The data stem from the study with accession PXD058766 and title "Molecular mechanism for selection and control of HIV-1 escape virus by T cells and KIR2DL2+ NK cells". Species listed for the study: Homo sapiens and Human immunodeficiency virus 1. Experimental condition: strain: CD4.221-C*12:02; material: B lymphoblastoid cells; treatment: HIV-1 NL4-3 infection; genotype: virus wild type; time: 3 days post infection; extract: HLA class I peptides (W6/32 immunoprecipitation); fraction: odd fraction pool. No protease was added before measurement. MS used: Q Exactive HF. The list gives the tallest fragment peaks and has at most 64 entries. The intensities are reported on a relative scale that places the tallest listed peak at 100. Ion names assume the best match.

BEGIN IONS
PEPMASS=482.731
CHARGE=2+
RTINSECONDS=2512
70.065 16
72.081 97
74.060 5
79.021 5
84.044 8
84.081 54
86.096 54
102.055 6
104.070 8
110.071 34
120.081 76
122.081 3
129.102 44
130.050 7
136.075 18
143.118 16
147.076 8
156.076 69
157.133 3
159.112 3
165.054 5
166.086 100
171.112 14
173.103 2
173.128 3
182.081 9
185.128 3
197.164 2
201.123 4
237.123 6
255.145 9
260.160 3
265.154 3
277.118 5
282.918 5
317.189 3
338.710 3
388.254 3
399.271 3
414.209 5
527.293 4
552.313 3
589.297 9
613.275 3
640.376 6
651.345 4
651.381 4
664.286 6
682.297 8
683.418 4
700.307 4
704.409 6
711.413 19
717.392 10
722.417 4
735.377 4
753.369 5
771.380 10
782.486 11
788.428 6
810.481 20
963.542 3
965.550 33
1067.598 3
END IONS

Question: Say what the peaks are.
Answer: 72.08 immonium V, 86.10 immonium L/I, 110.07 immonium H, 120.08 immonium F, 157.13 a2, 166.09 y1, 185.13 b2, 265.15 y2, 613.28 b6, 682.30 b7-H2O, 700.31 b7, 735.38 b8-CH4SO

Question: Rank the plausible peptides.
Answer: LAHM(+15.99)GSSVF
How sure: probable
Probable second peptide in the scan: RAADLLAVH [z=2] - 156.08 y1, 255.15 y2, 414.21 b4, 527.29 b5, 640.38 b6, 711.41 b7, 810.48 b8